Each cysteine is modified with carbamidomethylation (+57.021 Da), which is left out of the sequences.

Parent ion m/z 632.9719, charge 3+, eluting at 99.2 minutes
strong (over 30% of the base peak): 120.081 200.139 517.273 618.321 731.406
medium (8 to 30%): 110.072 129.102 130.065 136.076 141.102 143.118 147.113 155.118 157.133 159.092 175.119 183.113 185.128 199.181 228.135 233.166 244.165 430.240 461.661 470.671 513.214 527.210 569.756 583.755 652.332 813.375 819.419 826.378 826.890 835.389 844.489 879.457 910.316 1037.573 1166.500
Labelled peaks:
mz,ion
175.119,y1
430.240,y4
517.273,y5
618.321,y6
731.406,y7
844.489,y8
835.389,y16^2
228.135,b2
1166.500,b11
826.378,y16-H2O^2
200.139,a2
Best candidate: NISVNDDGSILITSPTGR with a calcium ion in place of two protons (+37.947 Da) (unlocalised) (40%)

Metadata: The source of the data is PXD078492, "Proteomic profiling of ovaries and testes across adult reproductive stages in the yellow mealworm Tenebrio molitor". Taxonomy: Tenebrio molitor. Recorded for this sample: material: ovary; time: 1 days post-eclosion. enzyme=trypsin. Acquisition details: instrument Q Exactive HF, fragmentation HCD.